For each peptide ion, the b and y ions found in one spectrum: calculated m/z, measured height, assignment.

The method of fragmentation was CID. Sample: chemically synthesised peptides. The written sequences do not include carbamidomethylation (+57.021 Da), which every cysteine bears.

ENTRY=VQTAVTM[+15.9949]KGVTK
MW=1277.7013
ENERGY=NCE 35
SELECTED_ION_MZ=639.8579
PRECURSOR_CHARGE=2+
m/z,norm. int. [%],annotation
228.1343,21,b2
248.1605,14,y2
329.1819,13,b3
340.1940,1,y6^2
347.2289,3,y3
390.7178,1,y7^2
400.2191,8,b4
404.2504,16,y4
438.2364,1,b8^2
440.2520,3,y8^2
475.7706,7,y9^2
499.2875,7,b5
516.2813,2,b10^2
526.2944,86,y10^2
532.3453,10,y5
566.8052,7,b11^2
590.3237,38,y11^2
600.3351,10,b6
679.3807,11,y6
747.3705,6,b7
780.4284,58,y7
875.4655,5,b8
879.4968,40,y8
932.4870,9,b9
950.5339,42,y9
1031.5554,26,b10
1051.5817,100,y10
1132.6030,18,b11

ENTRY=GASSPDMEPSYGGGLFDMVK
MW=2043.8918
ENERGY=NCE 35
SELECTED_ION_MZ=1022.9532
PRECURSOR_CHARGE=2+
m/z,norm. int. [%],annotation
377.2217,1,y3
400.1827,1,b5
492.2487,1,y4
515.2096,1,b6
587.2841,1,y11^2
635.8105,1,y12^2
639.3171,3,y5
646.2501,2,b7
700.3317,1,y13^2
752.4011,1,y6
765.8520,1,y14^2
775.2927,12,b8
809.4226,1,y7
823.3655,1,y15^2
866.4440,4,y8
871.8918,39,y16^2
872.3455,39,b9
915.4078,8,y17^2
923.4655,16,y9
958.9239,8,y18^2
959.3775,3,b10
994.4424,2,y19^2
1086.5288,6,y10
1122.4408,6,b11
1173.5609,3,y11
1179.4623,2,b12
1236.4838,1,b13
1270.6136,100,y12
1293.5052,1,b14
1399.6562,17,y13
1406.5892,2,b15
1530.6967,6,y14
1553.6577,2,b16
1645.7236,1,y15
1668.6846,3,b17
1742.7764,7,y16
1799.7251,1,b18
1829.8085,1,y17
1898.7936,4,b19
1916.8405,1,y18

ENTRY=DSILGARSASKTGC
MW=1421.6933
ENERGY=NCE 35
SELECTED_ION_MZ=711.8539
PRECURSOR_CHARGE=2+
m/z,norm. int. [%],annotation
203.0663,1,b2
236.0699,6,y2
316.1503,10,b3
337.1176,17,y3
357.2007,1,b7^2
429.2344,4,b4
433.7111,1,y8^2
436.2352,1,b9^2
465.2126,15,y4
469.2296,2,y9^2
486.2558,1,b5
497.7404,13,y10^2
543.7988,3,b11^2
552.2446,20,y5
554.2824,36,y11^2
557.2930,1,b6
594.3226,70,b12^2
610.8244,17,y12^2
622.8333,28,b13^2
623.2817,21,y6
654.3405,100,y13^2
713.3940,1,b7
800.4261,6,b8
866.4149,12,y8
871.4632,35,b9
937.4520,11,y9
958.4952,29,b10
994.4734,59,y10
1086.5902,83,b11
1107.5575,23,y11
1187.6378,5,b12
1220.6416,1,y12
1244.6593,5,b13

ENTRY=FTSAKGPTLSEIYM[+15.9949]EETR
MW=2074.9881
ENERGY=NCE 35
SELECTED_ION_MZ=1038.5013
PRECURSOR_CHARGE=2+
m/z,norm. int. [%],annotation
336.1554,1,b3
405.2092,4,y3
407.1925,7,b4
452.2504,1,b9^2
534.2518,9,y4
535.2875,17,b5
560.2877,1,b11^2
587.2582,1,y9^2
592.3090,19,b6
681.2872,5,y5
689.3617,2,b7
694.3241,1,y11^2
698.3614,1,b13^2
742.8505,9,y12^2
771.3613,3,y13^2
771.8791,3,b14^2
790.4094,4,b8
835.4087,37,y14^2
836.4004,5,b15^2
844.3505,11,y6
870.9273,14,y15^2
903.4935,17,b9
914.4433,21,y16^2
951.4455,4,b17^2
957.4346,11,y7
964.9671,7,y17^2
990.5255,6,b10
1086.4772,9,y8
1119.5681,7,b11
1173.5093,34,y9
1232.6521,9,b12
1286.5933,9,y10
1387.6410,5,y11
1395.7155,4,b13
1484.6937,77,y12
1541.7152,100,y13
1542.7509,80,b14
1669.8102,4,y14
1671.7935,5,b15
1740.8473,1,y15
1800.8361,9,b16
1827.8793,1,y16
1901.8837,2,b17

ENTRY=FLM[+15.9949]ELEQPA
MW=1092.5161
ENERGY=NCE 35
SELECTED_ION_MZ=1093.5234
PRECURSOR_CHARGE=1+
m/z,norm. int. [%],annotation
315.1663,1,y3
408.1952,1,b3
444.2089,1,y4
537.2377,3,b4
557.2930,1,y5
650.3218,14,b5
686.3356,1,y6
779.3644,23,b6
833.3710,1,y7
907.4230,100,b7
946.4550,1,y8
1004.4758,3,b8

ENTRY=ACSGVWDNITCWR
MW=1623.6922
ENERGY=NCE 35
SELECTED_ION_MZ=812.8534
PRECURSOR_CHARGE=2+
m/z,norm. int. [%],annotation
232.0750,1,b2
319.1071,2,b3
361.1983,19,y2
376.1285,5,b4
425.2054,3,y6^2
475.1969,27,b5
521.2289,39,y3
575.7585,6,y8^2
622.2766,71,y4
625.2928,9,y9^2
653.8035,6,y10^2
661.2762,19,b6
697.3195,10,y11^2
735.3607,24,y5
776.3032,53,b7
777.3348,37,y12^2
849.4036,26,y6
890.3461,6,b8
964.4305,47,y7
1003.4302,29,b9
1104.4779,15,b10
1150.5099,100,y8
1249.5782,9,y9
1264.5085,9,b11
1306.5997,9,y10
1393.6317,18,y11
1450.5879,11,b12

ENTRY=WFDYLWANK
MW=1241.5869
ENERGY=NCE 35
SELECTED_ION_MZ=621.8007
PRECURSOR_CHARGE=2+
m/z,norm. int. [%],annotation
261.1557,8,y2
316.1818,1,y5^2
332.1928,13,y3
334.1550,18,b2
397.7134,1,y6^2
449.1819,8,b3
455.2269,1,y7^2
518.2722,27,y4
528.7611,1,y8^2
631.3562,14,y5
725.3293,14,b5
794.4196,18,y6
909.4465,100,y7
911.4086,15,b6
982.4457,5,b7
1056.5149,10,y8
1096.4886,12,b8

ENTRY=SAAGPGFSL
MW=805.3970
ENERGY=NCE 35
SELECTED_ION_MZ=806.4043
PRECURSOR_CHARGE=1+
m/z,norm. int. [%],annotation
230.1135,1,b3
287.1350,1,b4
366.2024,2,y3
384.1878,1,b5
423.2238,19,y4
441.2092,5,b6
520.2766,90,y5
577.2980,100,y6
588.2776,64,b7
648.3351,83,y7
675.3097,34,b8
719.3723,1,y8

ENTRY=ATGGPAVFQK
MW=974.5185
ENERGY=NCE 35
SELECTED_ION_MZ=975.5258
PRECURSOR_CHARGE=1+
m/z,norm. int. [%],annotation
275.1714,1,y2
287.1350,1,b4
384.1878,4,b5
422.2398,71,y3
455.2249,13,b6
521.3082,30,y4
554.2933,40,b7
592.3453,4,y5
689.3981,53,y6
701.3617,29,b8
746.4196,39,y7
803.4410,100,y8
829.4203,31,b9
904.4887,9,y9

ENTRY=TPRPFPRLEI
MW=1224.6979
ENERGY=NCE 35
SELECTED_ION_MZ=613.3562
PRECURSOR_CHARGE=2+
m/z,norm. int. [%],annotation
199.1077,1,b2
261.1445,3,y2
300.1686,5,b5^2
314.1949,3,y5^2
355.2088,10,b3
374.2286,4,y3
387.7291,1,y6^2
426.7456,18,b7^2
436.2554,3,y7^2
452.2616,3,b4
483.2876,17,b8^2
514.3060,39,y8^2
530.3297,4,y4
547.8089,100,b9^2
562.8324,33,y9^2
599.3300,16,b5
627.3824,5,y5
696.3828,2,b6
774.4509,1,y6
852.4839,3,b7
871.5036,62,y7
965.5679,3,b8
1094.6106,1,b9

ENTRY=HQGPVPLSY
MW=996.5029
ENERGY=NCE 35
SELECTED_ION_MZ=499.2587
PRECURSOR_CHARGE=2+
m/z,norm. int. [%],annotation
182.0812,13,y1
266.1248,1,b2
269.1132,25,y2
308.6637,1,b6^2
323.1462,1,b3
365.2057,2,b7^2
382.1973,1,y3
408.7218,18,b8^2
479.2500,100,y4
519.2674,97,b5
616.3202,1,b6
729.4042,36,b7
732.3926,1,y7
816.4363,25,b8
860.4512,1,y8

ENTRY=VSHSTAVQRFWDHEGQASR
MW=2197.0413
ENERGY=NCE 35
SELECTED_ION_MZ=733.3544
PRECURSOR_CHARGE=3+
m/z,norm. int. [%],annotation
206.1030,1,b4^2
231.1270,1,y4^2
262.1510,7,y2
292.1454,2,b6^2
324.1590,19,y6^2
324.1666,19,b3
333.1881,6,y3
392.6884,30,y7^2
411.1987,22,b4
450.2019,11,y8^2
461.2467,9,y4
483.7594,13,b9^2
512.2463,13,b5
518.2681,50,y5
543.2416,23,y9^2
557.2936,30,b10^2
583.2834,20,b6
616.7758,19,y10^2
647.3107,57,y6
650.3333,36,b11^2
682.3519,34,b7
694.8264,63,y11^2
707.8467,84,b12^2
758.8557,50,y12^2
776.3762,21,b13^2
784.3696,100,y7
808.3898,62,y13^2
810.4105,18,b8
840.8975,31,b14^2
843.9084,45,y14^2
869.4083,19,b15^2
899.3966,28,y8
966.5115,16,b9
968.9561,9,b17^2
1012.4721,11,b18^2
1049.9938,12,y18^2
1085.4760,10,y9
1113.5800,7,b10
1232.5443,5,y10
1299.6593,2,b11
1414.6863,8,b12
1551.7451,1,b13
1615.7725,1,y13

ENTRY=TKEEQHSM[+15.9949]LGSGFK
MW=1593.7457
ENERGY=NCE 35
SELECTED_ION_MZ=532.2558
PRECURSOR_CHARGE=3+
m/z,norm. int. [%],annotation
176.1050,1,y3^2
180.0999,1,b3^2
230.1499,8,b2
248.1317,1,y5^2
294.1812,1,y2
351.2027,1,y3
359.1925,4,b3
377.1799,4,b6^2
378.1915,1,y7^2
420.6960,4,b7^2
421.7075,5,y8^2
438.2347,2,y4
488.2351,7,b4
490.2369,7,y9^2
494.2137,3,b8^2
495.2562,8,y5
550.7557,2,b9^2
554.2662,8,y10^2
579.2664,1,b10^2
608.3402,7,y6
616.2937,2,b5
618.7875,5,y11^2
622.7824,1,b11^2
651.2932,17,b12^2
683.3088,100,y12^2
724.8274,11,b13^2
747.3563,2,y13^2
753.3526,4,b6
755.3756,5,y7
840.3846,1,b7
842.4077,6,y8
979.4666,2,y9
987.4200,1,b8
1100.5040,1,b9
1107.5251,1,y10
1157.5255,1,b10
1301.5791,1,b12